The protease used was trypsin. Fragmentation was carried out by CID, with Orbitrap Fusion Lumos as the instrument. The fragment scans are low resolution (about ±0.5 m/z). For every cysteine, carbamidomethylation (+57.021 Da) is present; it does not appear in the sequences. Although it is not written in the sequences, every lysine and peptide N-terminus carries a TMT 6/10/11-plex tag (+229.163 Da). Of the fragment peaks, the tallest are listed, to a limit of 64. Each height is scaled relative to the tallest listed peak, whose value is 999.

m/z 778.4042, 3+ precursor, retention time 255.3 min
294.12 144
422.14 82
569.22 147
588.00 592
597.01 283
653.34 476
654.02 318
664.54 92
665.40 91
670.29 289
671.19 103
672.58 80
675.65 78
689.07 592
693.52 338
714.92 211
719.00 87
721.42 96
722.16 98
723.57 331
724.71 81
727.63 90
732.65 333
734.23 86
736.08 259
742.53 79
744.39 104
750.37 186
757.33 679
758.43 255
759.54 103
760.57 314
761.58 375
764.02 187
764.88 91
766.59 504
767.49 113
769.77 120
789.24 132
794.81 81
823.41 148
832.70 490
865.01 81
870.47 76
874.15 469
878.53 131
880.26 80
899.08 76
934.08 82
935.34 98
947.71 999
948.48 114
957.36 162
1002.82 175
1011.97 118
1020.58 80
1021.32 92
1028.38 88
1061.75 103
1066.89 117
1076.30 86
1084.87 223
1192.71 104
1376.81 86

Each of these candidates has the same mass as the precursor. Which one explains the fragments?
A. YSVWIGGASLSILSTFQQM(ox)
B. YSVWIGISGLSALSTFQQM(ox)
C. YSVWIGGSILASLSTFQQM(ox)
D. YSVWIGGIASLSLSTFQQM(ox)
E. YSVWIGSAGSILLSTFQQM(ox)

Best fit: C
Matching b and y ions: 8 for A, 10 for B, 12 for C, 10 for D and 8 for E.

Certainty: almost certain, 99%
Marked peaks: 294.12 y2, 422.14 y3, 569.22 y4, 588.00 b9-18^2+, 597.01 b9^2+, 653.34 b10^2+, 670.29 y5, 671.19 y5 isotope, 689.07 b11^2+, 723.57 b12-18^2+, 732.65 b12^2+, 757.33 y6, 758.43 y6 isotope, 789.24 b13^2+, 832.70 b14^2+, 870.47 y7, 874.15 b15-18^2+, 878.53 b5, 935.34 b6, 947.71 b16-18^2+, 957.36 y8, 1020.58 b17^2+, 1028.38 y9, 1084.87 b18^2+, 1192.71 b9, 1376.81 b11